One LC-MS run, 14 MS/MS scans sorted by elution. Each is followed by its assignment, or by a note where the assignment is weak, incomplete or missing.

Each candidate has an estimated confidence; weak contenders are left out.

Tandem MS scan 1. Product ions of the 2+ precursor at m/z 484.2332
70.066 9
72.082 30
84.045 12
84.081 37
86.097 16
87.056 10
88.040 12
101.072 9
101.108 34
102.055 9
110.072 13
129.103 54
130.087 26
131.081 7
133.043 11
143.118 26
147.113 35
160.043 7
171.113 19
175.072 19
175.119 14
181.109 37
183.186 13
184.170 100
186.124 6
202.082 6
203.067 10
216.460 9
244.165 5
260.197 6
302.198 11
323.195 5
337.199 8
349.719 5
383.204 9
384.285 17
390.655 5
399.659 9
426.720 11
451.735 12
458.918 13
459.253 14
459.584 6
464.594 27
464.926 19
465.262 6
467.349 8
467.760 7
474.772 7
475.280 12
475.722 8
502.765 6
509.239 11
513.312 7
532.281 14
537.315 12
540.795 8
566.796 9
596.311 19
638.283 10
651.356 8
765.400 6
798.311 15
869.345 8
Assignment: DSNNSFRK 0.99
Elemental formula: C39H62N14O15 | Mass error: -0.1 ppm | From protein: COX4 neighbour (Esi_0004_0061, D8LMA2) | Location: 136-143 | Residues the ladder does not order: S5-R7
Ions assigned: 84.081 (imm K-17), 87.056 (imm N), 88.040 (a_1), 101.108 (imm K), 129.103 (y_1-18), 130.087 (y_1-17), 147.113 (y_1), 175.072 (a_2), 203.067 (b_2), 383.204 (y_6^2+), 426.720 (y_7^2+), 475.722 (prec-17^2+), 537.315 (y_4), 651.356 (y_5), 765.400 (y_6)
Probable co-eluting peptide: VAC[+57.0215]ETC[+57.0215]TK [z=2] - 171.113 (b_2), 509.239 (y_4), 638.283 (y_5), 798.311 (y_6), 869.345 (y_7)

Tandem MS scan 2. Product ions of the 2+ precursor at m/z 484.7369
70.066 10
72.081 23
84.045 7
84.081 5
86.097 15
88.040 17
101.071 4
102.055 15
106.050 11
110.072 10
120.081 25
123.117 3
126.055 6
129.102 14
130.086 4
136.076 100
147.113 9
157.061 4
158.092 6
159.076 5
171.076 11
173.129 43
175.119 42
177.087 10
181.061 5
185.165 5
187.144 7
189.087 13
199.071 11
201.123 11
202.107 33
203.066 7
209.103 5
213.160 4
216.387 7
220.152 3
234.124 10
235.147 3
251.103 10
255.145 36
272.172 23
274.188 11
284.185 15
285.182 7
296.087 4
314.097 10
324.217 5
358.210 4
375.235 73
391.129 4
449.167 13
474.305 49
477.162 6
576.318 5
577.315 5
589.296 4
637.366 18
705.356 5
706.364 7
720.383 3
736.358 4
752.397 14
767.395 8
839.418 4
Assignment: ESDYVTVR 0.99
Elemental formula: C41H65N11O16 | Mass error: -1.9 ppm | From protein: Large ribosomal subunit protein uL2c (rpl2, D1J749) | Location: 168-175 | Residues the ladder does not order: none
Ions assigned: 72.081 (imm V), 84.045 (imm E-18), 88.040 (imm D), 102.055 (a_1), 136.076 (imm Y), 158.092 (y_1-17), 173.129 (int(VT-28)), 175.119 (y_1), 189.087 (a_2), 199.071 (b_2-18), 201.123 (int(VT)), 203.066 (int(SD)), 274.188 (y_2), 314.097 (b_3-18), 358.210 (y_3-17), 375.235 (y_3), 474.305 (y_4), 477.162 (b_4-18), 637.366 (y_5), 752.397 (y_6), 839.418 (y_7)

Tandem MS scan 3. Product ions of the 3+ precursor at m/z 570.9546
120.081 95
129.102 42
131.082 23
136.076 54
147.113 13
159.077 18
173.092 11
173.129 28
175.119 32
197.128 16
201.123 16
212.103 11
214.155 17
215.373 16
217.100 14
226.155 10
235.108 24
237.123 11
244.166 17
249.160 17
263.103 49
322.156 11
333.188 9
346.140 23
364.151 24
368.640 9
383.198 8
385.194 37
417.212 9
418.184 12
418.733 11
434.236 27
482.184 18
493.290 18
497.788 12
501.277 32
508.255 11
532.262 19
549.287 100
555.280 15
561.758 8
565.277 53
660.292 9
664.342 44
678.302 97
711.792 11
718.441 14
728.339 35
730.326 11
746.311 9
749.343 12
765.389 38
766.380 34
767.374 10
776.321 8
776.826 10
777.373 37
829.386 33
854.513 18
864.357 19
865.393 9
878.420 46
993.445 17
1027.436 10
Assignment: QLSKDPNVTYGSVM[+15.9949]R 0.90
Elemental formula: C72H119N21O25S | Mass error: +0.8 ppm | From protein: Similar to Solute carrier family 25 (Mitochondrial carrier citrate transporter), member 1 (Esi_0166_0030, D7FMB0) | Location: 41-55 | Residues the ladder does not order: Q1-V8, S12-V13
Ions assigned: 136.076 (imm Y), 175.119 (y_1), 214.155 (a_2), 322.156 (y_2), 383.198 (b_7-18^2+), 501.277 (y_5-64), 508.255 (y_4), 555.280 (b_5-17), 565.277 (y_5), 664.342 (y_6-64), 728.339 (y_6), 765.389 (b_7-18), 766.380 (b_7-17), 829.386 (y_7)

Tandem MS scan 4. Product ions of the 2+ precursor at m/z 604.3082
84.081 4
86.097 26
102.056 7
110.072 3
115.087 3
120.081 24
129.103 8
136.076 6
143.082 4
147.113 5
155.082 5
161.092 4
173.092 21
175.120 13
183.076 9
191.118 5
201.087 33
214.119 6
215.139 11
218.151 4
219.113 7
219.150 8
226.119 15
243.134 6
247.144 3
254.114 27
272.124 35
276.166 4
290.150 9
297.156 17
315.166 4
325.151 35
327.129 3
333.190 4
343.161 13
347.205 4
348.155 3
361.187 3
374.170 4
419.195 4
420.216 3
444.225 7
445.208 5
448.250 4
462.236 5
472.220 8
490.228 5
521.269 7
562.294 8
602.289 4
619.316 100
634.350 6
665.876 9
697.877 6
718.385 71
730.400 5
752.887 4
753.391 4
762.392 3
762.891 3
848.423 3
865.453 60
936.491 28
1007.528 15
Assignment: EAAAFVGNTATR 0.99
Elemental formula: C51H82N16O18 | Mass error: +2.1 ppm | From protein: Uncharacterized protein (Esi_0024_0181, D8LJB3) | Location: 256-267 | Residues the ladder does not order: E1-A2
Ions assigned: 102.056 (a_1), 115.087 (int(AA-28)), 120.081 (imm F), 143.082 (int(AA)), 173.092 (a_2), 175.120 (y_1), 183.076 (b_2-18), 191.118 (int(AF-28)), 201.087 (b_2), 214.119 (int(AAA)), 219.113 (int(AF)), 219.150 (int(FV-28)), 247.144 (int(FV)), 254.114 (b_3-18), 272.124 (b_3), 276.166 (y_2), 290.150 (int(AAF)), 315.166 (a_4), 325.151 (b_4-18), 343.161 (b_4), 347.205 (y_3), 361.187 (int(AAAF)), 448.250 (y_4), 462.236 (a_5), 472.220 (b_5-18), 490.228 (b_5), 562.294 (y_5), 602.289 (y_6-17), 619.316 (y_6), 718.385 (y_7), 848.423 (y_8-17), 865.453 (y_8), 936.491 (y_9), 1007.528 (y_10)

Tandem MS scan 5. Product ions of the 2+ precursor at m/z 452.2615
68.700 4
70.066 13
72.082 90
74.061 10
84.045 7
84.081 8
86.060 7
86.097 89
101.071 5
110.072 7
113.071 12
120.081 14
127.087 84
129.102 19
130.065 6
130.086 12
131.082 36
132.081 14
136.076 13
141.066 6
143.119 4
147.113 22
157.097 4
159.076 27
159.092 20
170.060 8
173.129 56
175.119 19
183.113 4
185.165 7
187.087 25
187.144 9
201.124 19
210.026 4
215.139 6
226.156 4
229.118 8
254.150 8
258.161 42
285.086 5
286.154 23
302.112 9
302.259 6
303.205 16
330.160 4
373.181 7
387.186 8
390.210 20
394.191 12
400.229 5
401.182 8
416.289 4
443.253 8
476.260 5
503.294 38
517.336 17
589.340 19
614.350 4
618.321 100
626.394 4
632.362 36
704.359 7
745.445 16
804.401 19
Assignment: GTLDTIGVK 0.99
Elemental formula: C39H70N10O14 | Mass error: +1.3 ppm | From protein: Small ribosomal subunit protein uS12c (rps12, D1J727) | Location: 100-108 | Residues the ladder does not order: G1-T2, G7-V8
Ions assigned: 72.082 (imm V), 74.061 (imm T), 84.081 (imm K-17), 86.097 (imm L/I), 129.102 (y_1-18), 130.086 (y_1-17), 131.082 (a_2), 141.066 (b_2-18), 147.113 (y_1), 159.076 (b_2), 254.150 (b_3-18), 303.205 (y_3), 387.186 (b_4), 416.289 (y_4), 443.253 (prec-18^2+), 517.336 (y_5), 614.350 (y_6-18), 632.362 (y_6), 745.445 (y_7)
Probable co-eluting peptide: VWDISQR [z=2] - 175.119 (y_1), 286.154 (b_2), 390.210 (y_3), 401.182 (b_3), 503.294 (y_4), 618.321 (y_5), 804.401 (y_6)

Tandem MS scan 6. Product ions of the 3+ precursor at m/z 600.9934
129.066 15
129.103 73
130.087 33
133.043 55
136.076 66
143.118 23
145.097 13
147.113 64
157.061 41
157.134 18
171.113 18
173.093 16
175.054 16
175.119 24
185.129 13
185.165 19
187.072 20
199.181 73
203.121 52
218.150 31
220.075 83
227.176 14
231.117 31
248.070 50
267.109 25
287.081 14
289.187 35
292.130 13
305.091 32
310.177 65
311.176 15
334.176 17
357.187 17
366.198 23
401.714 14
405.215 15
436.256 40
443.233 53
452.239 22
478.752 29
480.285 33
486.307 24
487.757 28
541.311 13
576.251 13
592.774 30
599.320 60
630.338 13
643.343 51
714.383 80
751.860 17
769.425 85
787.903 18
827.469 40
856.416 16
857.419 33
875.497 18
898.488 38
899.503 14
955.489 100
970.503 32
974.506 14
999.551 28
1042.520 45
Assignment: LIHEHTATALAYGIYK 0.99
Elemental formula: C84H129N21O23 | Mass error: +0.7 ppm | From protein: Heat shock protein 70 (Hsp, D8LNI3) | Location: 172-187 | Residues the ladder does not order: H3-H5, G13-I14
Ions assigned: 129.103 (y_1-18), 130.087 (y_1-17), 136.076 (imm Y), 147.113 (y_1), 199.181 (a_2), 227.176 (b_2), 292.130 (int(AYG)), 310.177 (y_2), 334.176 (int(YGI)), 357.187 (b_6-18^2+), 366.198 (b_6^2+), 401.714 (b_7^2+), 405.215 (int(LAYG)), 443.233 (b_8-18^2+), 452.239 (b_8^2+), 478.752 (b_9-18^2+), 480.285 (y_4), 487.757 (b_9^2+), 630.338 (b_5), 643.343 (y_5), 714.383 (y_6), 787.903 (y_14^2+), 827.469 (y_7), 974.506 (b_9), 999.551 (y_9)
Probable co-eluting peptide: C[+57.0215]SGEGIYFAAK [z=2] - 218.150 (y_2), 248.070 (b_2), 289.187 (y_3), 305.091 (b_3), 436.256 (y_4), 599.320 (y_5), 769.425 (y_7), 955.489 (y_9), 1042.520 (y_10)

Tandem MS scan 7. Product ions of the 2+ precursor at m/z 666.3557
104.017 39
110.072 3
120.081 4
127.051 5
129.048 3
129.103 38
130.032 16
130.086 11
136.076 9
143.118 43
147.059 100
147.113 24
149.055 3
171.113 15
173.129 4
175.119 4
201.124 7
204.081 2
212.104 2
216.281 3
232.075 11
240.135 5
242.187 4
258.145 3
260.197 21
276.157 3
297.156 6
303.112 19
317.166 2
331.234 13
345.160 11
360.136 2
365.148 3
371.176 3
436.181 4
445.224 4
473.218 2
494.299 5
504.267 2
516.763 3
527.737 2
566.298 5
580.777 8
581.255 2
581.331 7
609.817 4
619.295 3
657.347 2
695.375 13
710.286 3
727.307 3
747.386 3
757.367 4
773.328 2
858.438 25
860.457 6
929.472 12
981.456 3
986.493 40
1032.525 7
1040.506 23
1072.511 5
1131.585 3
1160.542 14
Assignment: LSVGDLKDEDLK 0.99
Elemental formula: C57H98N14O22 | Mass error: -0.9 ppm | From protein: Phosphoglycerate kinase (Esi_0151_0005, D8LFP9) | Location: 48-59 | Residues the ladder does not order: G4-L6, E9-D10
Ions assigned: 129.103 (y_1-18), 130.086 (y_1-17), 147.113 (y_1), 173.129 (a_2), 201.124 (b_2), 242.187 (y_2-18), 260.197 (y_2), 504.267 (y_4), 516.763 (y_9^2+), 566.298 (y_10^2+), 609.817 (y_11^2+), 619.295 (y_5), 657.347 (prec-18^2+), 747.386 (y_6), 1032.525 (y_9), 1072.511 (b_10), 1131.585 (y_10)

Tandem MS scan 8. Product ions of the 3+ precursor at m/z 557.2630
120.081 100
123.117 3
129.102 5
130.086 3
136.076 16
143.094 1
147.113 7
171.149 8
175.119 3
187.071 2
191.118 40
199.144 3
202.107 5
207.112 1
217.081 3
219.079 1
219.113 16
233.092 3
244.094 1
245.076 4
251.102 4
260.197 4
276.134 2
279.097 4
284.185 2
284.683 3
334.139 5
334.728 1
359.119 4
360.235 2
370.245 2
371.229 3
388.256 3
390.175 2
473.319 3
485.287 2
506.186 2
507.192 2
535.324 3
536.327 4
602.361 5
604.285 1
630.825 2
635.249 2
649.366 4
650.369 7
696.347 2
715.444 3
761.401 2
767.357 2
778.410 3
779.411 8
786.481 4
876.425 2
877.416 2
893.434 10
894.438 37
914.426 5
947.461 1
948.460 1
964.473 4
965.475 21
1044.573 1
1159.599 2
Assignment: YDMTDEEAIELGKR 0.90
Elemental formula: C70H112N18O27S | Mass error: +0.4 ppm | From protein: proteasome endopeptidase complex (Esi_0028_0142, D8LK43) | Location: 213-226 | Residues the ladder does not order: Y1-D2, G12-K13
Ions assigned: 136.076 (imm Y), 175.119 (y_1), 251.102 (a_2), 279.097 (b_2), 360.235 (y_3), 473.319 (y_4), 602.361 (y_5), 630.825 (y_11^2+), 696.347 (y_12^2+), 715.444 (y_6), 786.481 (y_7), 1044.573 (y_9), 1159.599 (y_10)
Probable co-eluting peptide: FADENFQLK [z=2] - 147.113 (y_1), 219.113 (b_2), 260.197 (y_2), 334.139 (b_3), 388.256 (y_3), 535.324 (y_4), 649.366 (y_5), 778.410 (y_6), 893.434 (y_7), 964.473 (y_8)

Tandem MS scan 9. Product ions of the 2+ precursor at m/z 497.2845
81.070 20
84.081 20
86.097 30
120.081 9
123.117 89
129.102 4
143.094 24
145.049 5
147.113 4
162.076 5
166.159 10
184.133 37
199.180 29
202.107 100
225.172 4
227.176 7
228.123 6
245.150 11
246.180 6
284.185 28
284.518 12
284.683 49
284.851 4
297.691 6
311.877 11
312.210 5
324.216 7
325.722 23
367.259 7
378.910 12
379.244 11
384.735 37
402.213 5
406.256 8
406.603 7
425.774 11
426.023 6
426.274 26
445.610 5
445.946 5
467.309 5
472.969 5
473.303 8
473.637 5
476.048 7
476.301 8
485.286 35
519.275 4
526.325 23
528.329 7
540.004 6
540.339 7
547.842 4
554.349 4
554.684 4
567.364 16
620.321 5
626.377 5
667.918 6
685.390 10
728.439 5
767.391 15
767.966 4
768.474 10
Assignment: LIFTTGDVK 0.90
Elemental formula: C46H76N10O14 | Mass error: +0.2 ppm | From protein: Plastid lipid-associated protein/fibrillin conserved domain-containing protein (Esi_0177_0019, D7FN82) | Location: 130-138 | Residues the ladder does not order: T5-D7
Ions assigned: 84.081 (imm K-17), 86.097 (imm L/I), 120.081 (imm F), 129.102 (y_1-18), 147.113 (y_1), 199.180 (a_2), 227.176 (b_2), 246.180 (y_2), 519.275 (y_5), 620.321 (y_6), 767.391 (y_7)

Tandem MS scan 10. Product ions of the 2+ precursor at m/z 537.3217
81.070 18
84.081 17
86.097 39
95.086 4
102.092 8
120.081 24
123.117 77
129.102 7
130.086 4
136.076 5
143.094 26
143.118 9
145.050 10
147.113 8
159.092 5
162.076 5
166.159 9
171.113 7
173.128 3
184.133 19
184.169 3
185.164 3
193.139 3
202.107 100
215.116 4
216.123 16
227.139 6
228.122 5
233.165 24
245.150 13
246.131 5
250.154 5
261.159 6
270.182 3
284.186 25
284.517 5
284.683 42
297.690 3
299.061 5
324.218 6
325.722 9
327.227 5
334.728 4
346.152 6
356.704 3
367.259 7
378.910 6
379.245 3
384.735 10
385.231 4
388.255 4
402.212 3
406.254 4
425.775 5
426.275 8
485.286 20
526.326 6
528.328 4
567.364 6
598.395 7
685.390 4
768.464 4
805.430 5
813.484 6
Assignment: LFNTPILQK 0.95
Elemental formula: C51H84N12O13 | Mass error: +0.7 ppm | From protein: carbonic anhydrase (Esi_0368_0022, D8LLJ1) | Location: 333-341 | Residues the ladder does not order: L1-F2, N3-T4, P5-I6, L7-Q8
Ions assigned: 84.081 (imm K-17), 86.097 (imm L/I), 120.081 (imm F), 129.102 (y_1-18), 130.086 (y_1-17), 147.113 (y_1), 233.165 (a_2), 261.159 (b_2), 388.255 (y_3), 598.395 (y_5), 813.484 (y_7)

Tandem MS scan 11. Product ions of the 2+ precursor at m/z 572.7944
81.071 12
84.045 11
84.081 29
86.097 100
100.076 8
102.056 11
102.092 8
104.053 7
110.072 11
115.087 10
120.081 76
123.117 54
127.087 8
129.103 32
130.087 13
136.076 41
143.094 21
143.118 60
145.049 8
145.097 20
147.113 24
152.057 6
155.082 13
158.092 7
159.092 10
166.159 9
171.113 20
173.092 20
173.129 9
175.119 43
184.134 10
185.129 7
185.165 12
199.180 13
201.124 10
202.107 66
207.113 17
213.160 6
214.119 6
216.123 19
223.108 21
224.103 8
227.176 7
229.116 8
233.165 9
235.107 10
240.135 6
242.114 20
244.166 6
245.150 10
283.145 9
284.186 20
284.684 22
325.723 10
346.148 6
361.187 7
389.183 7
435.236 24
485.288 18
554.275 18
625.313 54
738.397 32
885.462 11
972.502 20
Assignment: ATSFIATMFR 0.99
Elemental formula: C52H81N13O14S | Mass error: -0.4 ppm | From protein: Uncharacterized protein (Esi_0355_0017, D7FZ54) | Location: 251-260 | Residues the ladder does not order: A1-T2, T7-F9
Ions assigned: 86.097 (imm L/I), 104.053 (imm M), 120.081 (imm F), 145.097 (a_2), 155.082 (b_2-18), 158.092 (y_1-17), 173.092 (b_2), 175.119 (y_1), 242.114 (b_3-18), 361.187 (y_6-17^2+), 389.183 (b_4-18), 554.275 (y_4), 625.313 (y_5), 738.397 (y_6), 885.462 (y_7), 972.502 (y_8)

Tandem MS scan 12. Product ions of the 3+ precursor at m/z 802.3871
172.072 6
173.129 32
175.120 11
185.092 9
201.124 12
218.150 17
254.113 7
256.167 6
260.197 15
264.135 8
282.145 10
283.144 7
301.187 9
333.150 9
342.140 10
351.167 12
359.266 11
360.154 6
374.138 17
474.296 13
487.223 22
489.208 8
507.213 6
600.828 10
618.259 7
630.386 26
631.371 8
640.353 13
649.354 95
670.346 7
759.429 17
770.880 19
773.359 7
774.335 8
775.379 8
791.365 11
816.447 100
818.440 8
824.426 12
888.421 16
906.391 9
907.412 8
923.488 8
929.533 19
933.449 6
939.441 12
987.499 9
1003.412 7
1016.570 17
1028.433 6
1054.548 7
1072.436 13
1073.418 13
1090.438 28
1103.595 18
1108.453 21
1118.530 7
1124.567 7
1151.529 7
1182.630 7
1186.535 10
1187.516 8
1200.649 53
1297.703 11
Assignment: GGGTSFGNLDDSPPSSLGEGVDVLK 0.99
Elemental formula: C102H161N27O40 | Mass error: +0.0 ppm | From protein: Uncharacterized protein (Esi_0012_0182, D8LDM2) | Location: 192-216 | Residues the ladder does not order: T4-S5, F6-L9, D11-S12, G20-V21, L24-K25
Ions assigned: 172.072 (b_3), 173.129 (int(SL-28)), 185.092 (int(SP)), 201.124 (int(SL)), 260.197 (y_2), 264.135 (int(SPP-18)), 282.145 (int(SPP)), 342.140 (b_5-18), 359.266 (y_3), 360.154 (b_5), 474.296 (y_4), 489.208 (b_6-18), 600.828 (y_12^2+), 630.386 (y_6), 640.353 (y_13-18^2+), 649.354 (y_13^2+), 759.429 (y_7), 773.359 (b_9-18), 774.335 (b_9-17), 791.365 (b_9), 816.447 (y_8), 906.391 (b_10), 929.533 (y_9), 1003.412 (b_11-18), 1016.570 (y_10), 1090.438 (b_12-18), 1103.595 (y_11), 1108.453 (b_12), 1182.630 (y_12-18), 1200.649 (y_12), 1297.703 (y_13)

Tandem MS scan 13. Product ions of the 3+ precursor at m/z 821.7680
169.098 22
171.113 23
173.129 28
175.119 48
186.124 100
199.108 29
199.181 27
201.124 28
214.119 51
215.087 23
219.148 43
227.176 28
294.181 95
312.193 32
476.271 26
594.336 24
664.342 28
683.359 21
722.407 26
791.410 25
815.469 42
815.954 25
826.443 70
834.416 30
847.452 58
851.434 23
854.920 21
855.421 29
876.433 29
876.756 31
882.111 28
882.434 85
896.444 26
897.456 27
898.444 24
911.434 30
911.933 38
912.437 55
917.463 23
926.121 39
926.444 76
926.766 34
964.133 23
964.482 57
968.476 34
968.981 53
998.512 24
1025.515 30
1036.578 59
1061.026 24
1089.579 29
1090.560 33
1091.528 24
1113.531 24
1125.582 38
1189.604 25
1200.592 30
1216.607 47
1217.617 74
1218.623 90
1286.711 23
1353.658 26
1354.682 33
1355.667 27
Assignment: NVADMFGVPFVHLPIPPKDQGGK 0.60
Ions assigned: 186.124 (a_2), 214.119 (b_2), 815.469 (y_15^2+), 826.443 (y_8), 1036.578 (y_10), 1125.582 (y_21^2+), 1286.711 (y_12)

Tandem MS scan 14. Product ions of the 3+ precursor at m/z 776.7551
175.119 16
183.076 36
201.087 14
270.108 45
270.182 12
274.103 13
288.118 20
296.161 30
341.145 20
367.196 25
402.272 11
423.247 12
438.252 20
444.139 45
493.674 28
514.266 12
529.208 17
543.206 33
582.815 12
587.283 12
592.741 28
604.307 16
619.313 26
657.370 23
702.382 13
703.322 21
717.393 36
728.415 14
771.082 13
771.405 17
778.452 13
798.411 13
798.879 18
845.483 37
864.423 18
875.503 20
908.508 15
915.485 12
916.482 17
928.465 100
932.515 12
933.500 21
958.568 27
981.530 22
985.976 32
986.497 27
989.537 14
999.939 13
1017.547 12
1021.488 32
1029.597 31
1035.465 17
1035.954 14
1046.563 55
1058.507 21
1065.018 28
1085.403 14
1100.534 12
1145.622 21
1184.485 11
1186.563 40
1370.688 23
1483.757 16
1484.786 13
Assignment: [-17.0265]-QIAAFMDRAAQLAIKIQQGSGK 0.90
Elemental formula: C102H170N30O30S | Mass error: +0.6 ppm | From protein: Serine hydroxymethyltransferase (SHMT2, D8LFD6) | Location: 404-425 | Residues the ladder does not order: Q1-A3, M6-A10, Q17-K22
Ions assigned: 296.161 (b_3), 367.196 (b_4), 423.247 (y_8^2+), 514.266 (b_5), 587.283 (y_6-17), 604.307 (y_6), 717.393 (y_7), 771.082 (prec-17^3+), 845.483 (y_8), 958.568 (y_9), 981.530 (y_18^2+), 1029.597 (y_10), 1058.507 (b_10), 1186.563 (b_11), 1370.688 (b_13), 1483.757 (b_14)

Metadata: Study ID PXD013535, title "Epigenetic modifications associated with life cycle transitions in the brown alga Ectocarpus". The sample was obtained from Ectocarpus siliculosus. The sample: strain: Ec32; material: histones from isolated nuclei; extract: acid-extracted histones, SDS-PAGE gel band, protease digest. Proteins were digested with trypsin. Tandem mass spectra were obtained on Q Exactive HF-X by means of HCD fragmentation.